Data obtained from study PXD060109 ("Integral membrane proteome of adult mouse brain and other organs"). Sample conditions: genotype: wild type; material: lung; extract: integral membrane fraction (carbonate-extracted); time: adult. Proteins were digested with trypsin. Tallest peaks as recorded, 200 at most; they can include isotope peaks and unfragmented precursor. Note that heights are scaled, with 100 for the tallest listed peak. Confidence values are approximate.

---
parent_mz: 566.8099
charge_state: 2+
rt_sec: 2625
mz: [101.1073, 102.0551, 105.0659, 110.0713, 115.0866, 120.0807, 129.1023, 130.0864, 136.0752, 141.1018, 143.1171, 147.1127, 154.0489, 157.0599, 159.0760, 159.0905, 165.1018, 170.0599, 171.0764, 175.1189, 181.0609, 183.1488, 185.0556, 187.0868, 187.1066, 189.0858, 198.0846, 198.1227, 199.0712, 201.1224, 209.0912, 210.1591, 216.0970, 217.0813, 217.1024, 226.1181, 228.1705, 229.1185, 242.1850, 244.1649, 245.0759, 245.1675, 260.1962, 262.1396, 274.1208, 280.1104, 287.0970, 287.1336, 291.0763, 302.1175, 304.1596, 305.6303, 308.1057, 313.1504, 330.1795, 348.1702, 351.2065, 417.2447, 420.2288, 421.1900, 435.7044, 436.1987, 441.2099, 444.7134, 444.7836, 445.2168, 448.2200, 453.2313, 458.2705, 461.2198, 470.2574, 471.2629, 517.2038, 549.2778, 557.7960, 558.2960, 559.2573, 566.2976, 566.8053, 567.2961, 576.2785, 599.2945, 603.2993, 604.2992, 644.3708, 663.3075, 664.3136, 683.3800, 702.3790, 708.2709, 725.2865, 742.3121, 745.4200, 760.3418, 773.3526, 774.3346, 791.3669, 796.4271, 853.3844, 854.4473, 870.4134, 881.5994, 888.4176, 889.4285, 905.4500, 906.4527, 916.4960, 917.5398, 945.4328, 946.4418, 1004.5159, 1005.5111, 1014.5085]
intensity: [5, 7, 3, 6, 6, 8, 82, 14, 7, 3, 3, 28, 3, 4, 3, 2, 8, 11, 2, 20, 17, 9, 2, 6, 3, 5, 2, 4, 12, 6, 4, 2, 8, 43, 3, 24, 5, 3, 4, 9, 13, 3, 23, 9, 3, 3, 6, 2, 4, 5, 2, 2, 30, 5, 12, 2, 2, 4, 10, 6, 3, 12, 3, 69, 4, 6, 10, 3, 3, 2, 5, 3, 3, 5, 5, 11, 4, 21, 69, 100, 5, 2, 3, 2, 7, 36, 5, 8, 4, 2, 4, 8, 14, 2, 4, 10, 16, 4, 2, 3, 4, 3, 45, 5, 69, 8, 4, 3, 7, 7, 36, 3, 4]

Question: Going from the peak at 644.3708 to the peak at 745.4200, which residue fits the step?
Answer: With a residue mass of 101.0477, threonine (T) matches the gap of 101.0492.

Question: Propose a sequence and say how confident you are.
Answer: KVC[+57.0215]TNIIER
Match confidence: 99%

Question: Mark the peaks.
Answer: [(101.1073, "a1"), (102.0551, "E immonium"), (175.1189, "y1"), (210.1591, "b2-H2O"), (228.1705, "b2"), (287.1336, "y2-NH3"), (304.1596, "y2"), (417.2447, "y3"), (444.7134, "y7-NH3++"), (445.2168, "y7-NH3++ isotope"), (453.2313, "y7++"), (470.2574, "internal-NIIE"), (471.2629, "internal-NIIE isotope"), (558.2960, "precursor-NH3++"), (644.3708, "y5"), (745.4200, "y6"), (888.4176, "y7-NH3"), (889.4285, "y7-NH3 isotope"), (905.4500, "y7"), (906.4527, "y7 isotope"), (1004.5159, "y8"), (1005.5111, "y8 isotope")]

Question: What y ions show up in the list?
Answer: y1, y2, y3, y5, y6, y7 and y8.